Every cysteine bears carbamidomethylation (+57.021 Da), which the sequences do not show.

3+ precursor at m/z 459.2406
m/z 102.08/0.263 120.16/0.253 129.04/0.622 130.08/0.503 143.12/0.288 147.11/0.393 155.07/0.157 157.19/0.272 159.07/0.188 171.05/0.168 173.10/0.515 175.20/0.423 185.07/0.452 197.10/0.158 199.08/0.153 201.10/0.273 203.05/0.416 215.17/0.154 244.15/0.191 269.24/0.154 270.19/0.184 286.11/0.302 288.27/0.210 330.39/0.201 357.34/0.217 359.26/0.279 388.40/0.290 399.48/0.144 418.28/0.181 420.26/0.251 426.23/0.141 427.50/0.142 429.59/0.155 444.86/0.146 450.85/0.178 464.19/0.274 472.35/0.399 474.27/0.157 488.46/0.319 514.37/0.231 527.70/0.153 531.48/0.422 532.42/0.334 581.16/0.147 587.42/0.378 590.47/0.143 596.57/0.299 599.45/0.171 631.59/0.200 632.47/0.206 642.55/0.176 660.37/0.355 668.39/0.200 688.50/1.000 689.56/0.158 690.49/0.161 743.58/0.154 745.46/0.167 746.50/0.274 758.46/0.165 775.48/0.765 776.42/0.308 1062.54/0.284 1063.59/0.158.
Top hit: IAESSLN(deam)ELRDK
Certainty: 99%
Mass error: +0.7 ppm
Matched intensity: 35%
Neutral mass: 1374.700 Da
Residues the ladder does not order: I1-A2, R10-D11
Annotated peaks:
y1-H2O: 129.04
y1: 147.11
a2: 157.19
b2: 185.07
y2-H2O: 244.15
a3: 286.11
y6++: 388.40
y3: 418.28
y7++: 444.86
y8++: 488.46
y4-NH3: 514.37
y4: 531.48
y10++: 596.57
y5: 660.37
y6: 775.48
y6 13C: 776.42
y9: 1062.54
y9 13C: 1063.59

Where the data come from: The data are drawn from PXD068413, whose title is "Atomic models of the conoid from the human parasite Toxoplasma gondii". The sample was prepared from Toxoplasma gondii. Digestion protease: trypsin. Instrument = Orbitrap Eclipse. Fragments were measured at unit resolution, so match them within 0.5 m/z.